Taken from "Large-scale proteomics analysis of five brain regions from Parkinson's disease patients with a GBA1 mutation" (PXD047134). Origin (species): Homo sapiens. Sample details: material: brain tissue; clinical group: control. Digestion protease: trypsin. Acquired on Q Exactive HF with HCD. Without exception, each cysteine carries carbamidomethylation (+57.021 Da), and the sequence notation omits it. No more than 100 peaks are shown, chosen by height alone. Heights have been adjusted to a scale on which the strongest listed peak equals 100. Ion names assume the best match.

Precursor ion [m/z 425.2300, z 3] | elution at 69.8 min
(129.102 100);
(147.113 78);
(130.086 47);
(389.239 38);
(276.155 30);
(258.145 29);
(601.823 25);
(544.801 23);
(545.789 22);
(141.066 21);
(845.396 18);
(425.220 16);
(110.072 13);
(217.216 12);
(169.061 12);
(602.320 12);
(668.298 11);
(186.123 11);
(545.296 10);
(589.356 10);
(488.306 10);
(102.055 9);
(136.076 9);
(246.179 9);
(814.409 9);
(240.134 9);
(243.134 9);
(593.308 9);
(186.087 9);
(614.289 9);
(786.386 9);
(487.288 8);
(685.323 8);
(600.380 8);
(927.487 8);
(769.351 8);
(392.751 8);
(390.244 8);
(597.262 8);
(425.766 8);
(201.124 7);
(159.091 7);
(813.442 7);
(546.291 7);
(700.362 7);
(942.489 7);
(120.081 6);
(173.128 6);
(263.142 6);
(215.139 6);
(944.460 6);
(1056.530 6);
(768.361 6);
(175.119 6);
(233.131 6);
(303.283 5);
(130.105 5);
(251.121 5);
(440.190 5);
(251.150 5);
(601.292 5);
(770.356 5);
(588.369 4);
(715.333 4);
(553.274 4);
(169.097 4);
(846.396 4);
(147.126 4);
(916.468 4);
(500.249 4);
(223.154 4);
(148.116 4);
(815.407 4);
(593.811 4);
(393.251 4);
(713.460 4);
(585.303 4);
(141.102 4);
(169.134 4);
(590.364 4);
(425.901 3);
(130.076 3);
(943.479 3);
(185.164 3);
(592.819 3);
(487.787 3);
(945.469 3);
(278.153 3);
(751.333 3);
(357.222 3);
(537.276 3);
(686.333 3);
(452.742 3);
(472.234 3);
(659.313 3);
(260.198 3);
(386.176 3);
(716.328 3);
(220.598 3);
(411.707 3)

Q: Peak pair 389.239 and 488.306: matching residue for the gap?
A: The difference is 99.067, which corresponds to valine (V), residue mass 99.068.

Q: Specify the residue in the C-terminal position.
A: Lysine, K.

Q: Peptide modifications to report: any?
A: No, none to report.

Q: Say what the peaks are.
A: 102.055 imm. E | 129.102 y1-H2O | 130.086 y1-NH3 | 130.105 y1-H2O M+1 | 147.113 y1 | 148.116 y1 M+1 | 169.061 b2-NH3 | 173.128 int. TV-CO | 186.087 b2 | 201.124 int. TV | 215.139 int. LE-CO | 220.598 b4-NH3++ | 243.134 int. LE | 258.145 y2-H2O | 276.155 y2 | 386.176 int. NDR | 389.239 y3 | 390.244 y3 M+1 | 440.190 b4-NH3 | 487.288 y8++ | 487.787 y8++ M+1 | 488.306 y4 | 500.249 int. DRLD | 544.801 y9++ | 553.274 b5-NH3 | 589.356 y5 | 590.364 y5 M+1 | 592.819 y10-H2O++ | 593.308 y10-NH3++ | 593.811 y10-NH3++ M+1 | 601.823 y10++ | 602.320 y10++ M+1 | 668.298 b6-NH3 | 685.323 b6 | 686.333 b6 M+1 | 768.361 b7-H2O | 769.351 b7-NH3 | 770.356 b7-NH3 M+1

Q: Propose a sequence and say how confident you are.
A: ANDRLDTVLEK
ID confidence: 99%

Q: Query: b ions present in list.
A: b2 and b6.

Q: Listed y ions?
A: y1, y2, y3, y4, y5, y8, y9 and y10.

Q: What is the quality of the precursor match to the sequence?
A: A theoretical m/z of 425.2297 puts the error at +0.6 ppm.

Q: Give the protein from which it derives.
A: Microtubule-associated protein 2 (MAP2, P11137), residues 956 to 966.